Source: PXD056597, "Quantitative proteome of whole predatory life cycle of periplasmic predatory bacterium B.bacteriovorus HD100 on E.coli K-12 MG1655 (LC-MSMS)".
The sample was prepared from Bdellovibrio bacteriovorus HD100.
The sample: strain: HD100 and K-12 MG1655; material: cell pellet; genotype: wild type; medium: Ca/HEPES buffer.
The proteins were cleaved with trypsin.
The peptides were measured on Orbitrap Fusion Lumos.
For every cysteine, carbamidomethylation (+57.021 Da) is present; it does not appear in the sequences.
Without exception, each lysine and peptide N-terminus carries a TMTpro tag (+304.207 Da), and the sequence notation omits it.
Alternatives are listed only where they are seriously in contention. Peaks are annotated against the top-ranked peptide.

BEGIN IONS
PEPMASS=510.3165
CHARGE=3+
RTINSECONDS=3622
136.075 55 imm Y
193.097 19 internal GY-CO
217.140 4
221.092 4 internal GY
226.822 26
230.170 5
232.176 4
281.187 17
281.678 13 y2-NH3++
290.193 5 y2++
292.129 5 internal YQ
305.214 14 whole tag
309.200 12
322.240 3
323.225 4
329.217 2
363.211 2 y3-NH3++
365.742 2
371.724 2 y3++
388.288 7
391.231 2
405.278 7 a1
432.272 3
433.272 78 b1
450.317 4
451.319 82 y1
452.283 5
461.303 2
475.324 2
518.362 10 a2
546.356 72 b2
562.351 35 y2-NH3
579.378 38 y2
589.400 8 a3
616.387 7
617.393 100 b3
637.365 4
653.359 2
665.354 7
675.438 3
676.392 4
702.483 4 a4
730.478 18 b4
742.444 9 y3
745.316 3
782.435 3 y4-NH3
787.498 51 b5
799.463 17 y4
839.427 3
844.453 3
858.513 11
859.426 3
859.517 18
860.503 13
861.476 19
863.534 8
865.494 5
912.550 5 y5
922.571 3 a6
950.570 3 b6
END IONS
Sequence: QIALGYQK
ID confidence: 0.99
Molecular formula: C58[13C]14H119N13[15N]4O18
Monoisotopic mass: 1527.9270 Da
Precursor error: +0.4 ppm
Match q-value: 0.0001
Source protein: Peptidase C1A papain C-terminal domain-containing protein (Bd3247, Q6MIB8)
Residues whose order the peaks leave open: none